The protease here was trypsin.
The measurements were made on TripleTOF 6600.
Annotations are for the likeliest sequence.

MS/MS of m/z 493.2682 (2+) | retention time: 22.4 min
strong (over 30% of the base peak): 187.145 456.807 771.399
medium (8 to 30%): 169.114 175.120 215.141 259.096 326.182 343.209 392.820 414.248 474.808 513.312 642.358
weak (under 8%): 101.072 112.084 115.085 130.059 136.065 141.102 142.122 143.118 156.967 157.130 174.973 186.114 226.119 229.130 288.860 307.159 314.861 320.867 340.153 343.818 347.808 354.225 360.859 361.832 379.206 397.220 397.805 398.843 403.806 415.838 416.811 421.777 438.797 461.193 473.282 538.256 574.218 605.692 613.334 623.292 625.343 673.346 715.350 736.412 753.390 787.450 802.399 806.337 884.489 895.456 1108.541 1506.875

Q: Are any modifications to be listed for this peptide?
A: No, none to report.

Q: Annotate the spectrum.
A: 175.120 is y1; 343.209 is y3; 414.248 is y4; 513.312 is y5; 642.358 is y6; 771.399 is y7; 884.489 is y8; 215.141 is b2; 229.130 is y2-17; 326.182 is y3-17; 397.220 is y4-17; 753.390 is y7-18; 187.145 is a2

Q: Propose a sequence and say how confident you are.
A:
- TIEEVAPAR (prob. 99%)

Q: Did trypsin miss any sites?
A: No, none.